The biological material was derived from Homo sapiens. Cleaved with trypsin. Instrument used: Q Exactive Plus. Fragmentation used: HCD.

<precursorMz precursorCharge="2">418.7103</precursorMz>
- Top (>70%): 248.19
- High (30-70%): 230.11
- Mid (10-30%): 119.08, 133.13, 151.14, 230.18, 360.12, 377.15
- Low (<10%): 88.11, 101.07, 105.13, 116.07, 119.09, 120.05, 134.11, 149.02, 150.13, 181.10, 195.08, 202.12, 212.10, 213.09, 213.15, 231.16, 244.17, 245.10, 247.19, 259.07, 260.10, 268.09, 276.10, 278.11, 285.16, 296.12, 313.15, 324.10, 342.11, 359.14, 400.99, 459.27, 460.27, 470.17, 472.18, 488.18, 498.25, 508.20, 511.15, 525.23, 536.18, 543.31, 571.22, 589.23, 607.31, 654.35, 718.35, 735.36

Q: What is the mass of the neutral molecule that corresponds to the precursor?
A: 835.406 Da, where the mass equals 2 times (m/z − 1.00728).

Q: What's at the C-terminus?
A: Residue: lysine (K).

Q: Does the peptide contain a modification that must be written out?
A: Yes, the peptide has oxidation on M3 and a SILAC label on K7.

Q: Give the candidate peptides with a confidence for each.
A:
* TQM[Oxidation]PDPK[Label:2H(4)] - almost certain

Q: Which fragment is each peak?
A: imm Q (101.07) | y1-H2O (133.13) | y1-NH3 (134.11) | y1 (151.14) | a2 (202.12) | b2-H2O (212.10) | b2-NH3 (213.09) | b2 (230.11) | y2-H2O (230.18) | y2-NH3 (231.16) | int(M[Oxidation]P) (245.10) | y2 (248.19) | int(QM[Oxidation]) (276.10) | b3-CH4SO (313.15) | b3-H2O (359.14) | b3-NH3 (360.12) | b3 (377.15) | y4 (460.27) | int(QM[Oxidation]PD) (488.18) | b5-CH4SO (525.23) | y5-CH4SO (543.31) | b5-H2O (571.22) | b5 (589.23) | y5 (607.31) | y6 (735.36)

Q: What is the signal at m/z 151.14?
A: It is y1 at m/z 151.14: the last residue (K), charge 1+.

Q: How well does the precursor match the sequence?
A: With a calculated m/z of 418.7097, the error comes to +1.5 ppm.

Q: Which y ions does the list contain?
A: y1, y2, y4, y5 and y6.

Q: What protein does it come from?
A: Zinc finger protein 706 (ZNF706, Q9Y5V0), residues 46 to 52.